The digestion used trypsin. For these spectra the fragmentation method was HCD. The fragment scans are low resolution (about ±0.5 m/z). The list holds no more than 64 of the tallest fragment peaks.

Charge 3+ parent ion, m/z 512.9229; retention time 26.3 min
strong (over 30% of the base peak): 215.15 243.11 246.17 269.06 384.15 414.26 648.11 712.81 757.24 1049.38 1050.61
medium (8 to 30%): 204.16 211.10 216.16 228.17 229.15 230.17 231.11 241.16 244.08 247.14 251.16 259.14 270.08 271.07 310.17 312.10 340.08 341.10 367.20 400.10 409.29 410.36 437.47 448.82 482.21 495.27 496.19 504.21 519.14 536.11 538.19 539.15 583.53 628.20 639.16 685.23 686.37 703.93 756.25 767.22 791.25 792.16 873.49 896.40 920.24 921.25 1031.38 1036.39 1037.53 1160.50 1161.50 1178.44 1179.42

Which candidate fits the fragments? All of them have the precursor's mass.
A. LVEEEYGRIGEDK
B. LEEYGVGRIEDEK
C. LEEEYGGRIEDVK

Select C (LEEEYGGRIEDVK). Matching the b and y ions to the spectrum gives 1 for A, 4 for B and 9 for C.

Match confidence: 99%
Interpreted peaks: 246.17 -> y2, 215.15 -> a2, 648.11 -> y11^2+, 712.81 -> y12^2+, 243.11 -> b2, 519.14 -> y9^2+, 583.53 -> y10^2+, 873.49 -> y8, 1036.39 -> y9, 228.17 -> y2-H2O, 437.47 -> y8^2+